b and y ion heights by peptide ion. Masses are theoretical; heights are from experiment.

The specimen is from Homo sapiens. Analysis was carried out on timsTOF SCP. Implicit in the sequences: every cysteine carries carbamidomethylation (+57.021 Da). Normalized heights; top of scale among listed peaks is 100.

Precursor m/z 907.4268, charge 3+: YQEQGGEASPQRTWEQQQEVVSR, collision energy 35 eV
262.151 79 y2+
292.129 51 b2+
421.172 34 b3+
460.288 21 y4+
549.230 20 b4+
589.330 31 y5+
606.252 31 b5+
644.818 100 y10++
663.273 20 b6+
717.389 39 y6+
809.866 64 b14++
863.353 12 b8+
874.387 54 b15++
885.948 25 y14++
929.464 36 y15++
938.416 44 b16++
950.385 11 b9+
964.982 38 y16++
973.506 5 y8+
1029.504 23 y17++
1086.525 33 y19++
1102.549 22 y9+

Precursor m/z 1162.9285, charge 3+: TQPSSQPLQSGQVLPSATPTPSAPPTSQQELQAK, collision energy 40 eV
459.293 57 y4+
501.230 60 b5+
613.822 75 y11++
629.289 53 b6+
649.341 27 y12++
741.383 50 y14++
839.426 17 b8+
840.434 100 y16++
844.452 40 y7+
967.484 48 b9+
1018.518 74 y20++
1075.060 13 y21++
1188.624 44 y23++
1226.638 35 y11+
1239.596 6 b12+

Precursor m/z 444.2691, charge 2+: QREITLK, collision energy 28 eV
260.197 44 y2+
285.167 41 b2+
361.245 51 y3+
414.210 59 b3+
474.329 24 y4+
527.294 72 b4+
603.371 29 y5+
628.341 100 b5+
741.425 33 b6+
759.472 30 y6+

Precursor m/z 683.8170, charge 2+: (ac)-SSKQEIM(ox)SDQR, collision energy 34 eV
303.178 86 y2+
345.177 48 b3+
418.204 43 y3+
473.235 100 b4+
505.237 81 y4+
602.278 39 b5+
652.272 80 y5+
715.362 58 b6+
765.356 47 y6+
894.399 56 y7+
1022.457 41 y8+
1064.456 25 b9+
1150.552 23 y9+

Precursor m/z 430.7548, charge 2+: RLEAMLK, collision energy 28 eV
260.197 2 y2+
270.192 7 b2+
391.237 18 y3+
399.235 20 b3+
462.274 13 y4+
470.272 100 b4+
591.317 13 y5+
601.313 78 b5+
704.401 8 y6+
714.397 10 b6+

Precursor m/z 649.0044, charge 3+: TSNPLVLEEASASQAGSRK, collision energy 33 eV
303.130 23 b3+
400.183 20 b4+
402.720 24 y8++
446.236 21 y9++
447.267 13 y4+
481.754 25 y10++
513.267 15 b5+
518.305 20 y5+
546.276 19 y11++
610.797 25 y12++
612.335 15 b6+
646.363 10 y6+
667.339 32 y13++
716.873 19 y14++
733.395 5 y7+
773.415 19 y15++
804.432 11 y8+
821.942 100 y16++
878.963 19 y17++
891.464 22 y9+
922.479 16 y18++
962.501 9 y10+
1091.544 19 y11+
1220.587 22 y12+
1333.671 2 y13+
1432.739 13 y14+

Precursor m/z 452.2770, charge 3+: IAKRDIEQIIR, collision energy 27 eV
292.679 32 b5++
401.287 34 y3+
521.804 41 y8++
529.346 14 y4+
584.352 33 b5+
585.851 28 y9++
621.370 100 y10++
658.388 7 y5+
826.478 4 b7+
886.499 25 y7+
954.537 9 b8+

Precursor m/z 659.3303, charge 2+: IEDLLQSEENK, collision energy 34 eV
358.161 100 b3+
471.245 65 b4+
519.241 77 y4+
606.273 67 y5+
712.388 70 b6+
734.332 55 y6+
847.416 39 y7+
1075.527 41 y9+
1171.548 50 b10+